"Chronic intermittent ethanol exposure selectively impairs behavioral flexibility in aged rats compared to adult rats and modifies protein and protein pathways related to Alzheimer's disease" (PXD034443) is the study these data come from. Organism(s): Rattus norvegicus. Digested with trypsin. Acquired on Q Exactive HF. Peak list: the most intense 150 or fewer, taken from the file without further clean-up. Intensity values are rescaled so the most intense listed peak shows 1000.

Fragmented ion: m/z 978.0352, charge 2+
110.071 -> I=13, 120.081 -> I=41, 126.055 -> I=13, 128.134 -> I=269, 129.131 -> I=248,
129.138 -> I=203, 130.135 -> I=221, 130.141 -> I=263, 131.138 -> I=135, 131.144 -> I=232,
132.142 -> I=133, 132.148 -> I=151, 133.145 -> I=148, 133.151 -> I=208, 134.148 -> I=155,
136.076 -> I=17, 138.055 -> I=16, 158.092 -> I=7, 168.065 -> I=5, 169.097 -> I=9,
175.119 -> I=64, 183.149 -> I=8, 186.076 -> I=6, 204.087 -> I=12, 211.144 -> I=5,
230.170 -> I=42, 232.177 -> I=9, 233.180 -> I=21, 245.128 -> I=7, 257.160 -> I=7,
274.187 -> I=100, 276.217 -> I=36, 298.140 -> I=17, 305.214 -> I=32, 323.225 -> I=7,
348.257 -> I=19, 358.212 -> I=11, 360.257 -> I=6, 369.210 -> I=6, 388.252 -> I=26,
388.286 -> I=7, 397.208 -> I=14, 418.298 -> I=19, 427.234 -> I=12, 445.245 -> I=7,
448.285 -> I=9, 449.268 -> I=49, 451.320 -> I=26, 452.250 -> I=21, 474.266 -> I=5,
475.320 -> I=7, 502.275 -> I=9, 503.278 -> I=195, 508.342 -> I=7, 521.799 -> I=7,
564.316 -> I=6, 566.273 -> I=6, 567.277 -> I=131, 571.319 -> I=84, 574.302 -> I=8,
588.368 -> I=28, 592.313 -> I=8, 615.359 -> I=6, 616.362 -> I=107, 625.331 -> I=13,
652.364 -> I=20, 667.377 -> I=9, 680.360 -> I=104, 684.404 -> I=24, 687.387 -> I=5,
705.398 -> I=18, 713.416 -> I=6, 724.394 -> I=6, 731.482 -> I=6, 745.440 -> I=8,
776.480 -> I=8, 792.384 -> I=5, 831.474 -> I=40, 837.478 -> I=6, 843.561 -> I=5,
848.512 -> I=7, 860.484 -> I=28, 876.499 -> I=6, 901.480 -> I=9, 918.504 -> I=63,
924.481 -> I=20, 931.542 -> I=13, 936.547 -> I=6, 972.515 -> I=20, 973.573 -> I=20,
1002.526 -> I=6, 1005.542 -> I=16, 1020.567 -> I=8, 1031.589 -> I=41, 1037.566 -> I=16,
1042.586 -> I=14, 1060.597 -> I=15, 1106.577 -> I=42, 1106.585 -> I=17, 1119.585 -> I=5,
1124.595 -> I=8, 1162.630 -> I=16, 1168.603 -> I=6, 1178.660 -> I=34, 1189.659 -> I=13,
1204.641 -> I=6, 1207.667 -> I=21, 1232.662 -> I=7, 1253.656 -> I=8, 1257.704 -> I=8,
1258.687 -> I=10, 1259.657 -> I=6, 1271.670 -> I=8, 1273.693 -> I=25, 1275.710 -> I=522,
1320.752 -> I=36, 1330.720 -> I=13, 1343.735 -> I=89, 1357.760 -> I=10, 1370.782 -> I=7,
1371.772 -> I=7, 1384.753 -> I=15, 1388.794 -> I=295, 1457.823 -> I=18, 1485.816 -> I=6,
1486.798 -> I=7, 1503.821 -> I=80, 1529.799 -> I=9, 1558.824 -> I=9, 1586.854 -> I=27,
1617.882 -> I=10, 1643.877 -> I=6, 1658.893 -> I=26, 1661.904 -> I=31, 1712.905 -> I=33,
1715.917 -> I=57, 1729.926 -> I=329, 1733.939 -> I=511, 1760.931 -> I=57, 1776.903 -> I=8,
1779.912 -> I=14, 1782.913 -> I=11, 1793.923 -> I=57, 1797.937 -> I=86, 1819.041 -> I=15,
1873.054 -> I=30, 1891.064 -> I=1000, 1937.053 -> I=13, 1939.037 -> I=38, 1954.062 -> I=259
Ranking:
  [TMTpro]-M[Oxidation]DIPFLSFLPAEVR (near certain, 99%)
Modifications: a TMTpro tag on the N-terminus and oxidation on M1
Error: -0.0 ppm
Matched intensity: 57%
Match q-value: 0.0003
Protein's organism: Rattus norvegicus
Measured neutral mass: 1954.056 Da
Order not shown by the fragments: A11-E12
What each peak is: 120.081 [F immonium], 128.134 [reporter], 129.131 [reporter], 129.138 [reporter], 130.135 [reporter], 130.141 [reporter], 131.138 [reporter], 131.144 [reporter], 132.142 [reporter], 132.148 [reporter], 133.145 [reporter], 133.151 [reporter], 134.148 [reporter], 158.092 [y1-NH3], 175.119 [y1], 257.160 [y2-NH3], 274.187 [y2], 298.140 [PAE internal], 305.214 [tag ion], 358.212 [IPF internal], 397.208 [PAEV internal], 445.245 [PFLS internal], 452.250 [b1], 474.266 [y4], 503.278 [b2-CH4SO], 567.277 [b2], 571.319 [y5], 592.313 [PFLSF internal], 616.362 [b3-CH4SO], 652.364 [a3], 667.377 [y6-NH3], 680.360 [b3], 684.404 [y6], 705.398 [PFLSFL internal], 713.416 [b4-CH4SO], 831.474 [y7], 860.484 [b5-CH4SO], 901.480 [y8-NH3], 918.504 [y8], 924.481 [b5], 973.573 [b6-CH4SO], 1031.589 [y9], 1037.566 [b6], 1060.597 [b7-CH4SO], 1106.585 [b7-H2O], 1124.595 [b7], 1178.660 [y10], 1207.667 [b8-CH4SO], 1253.656 [b8-H2O], 1257.704 [y11-H2O], 1258.687 [y11-NH3], 1271.670 [b8], 1275.710 [y11], 1320.752 [b9-CH4SO], 1370.782 [y12-H2O], 1384.753 [b9], 1388.794 [y12], 1485.816 [y13-H2O], 1486.798 [y13-NH3], 1503.821 [y13], 1617.882 [b12-CH4SO]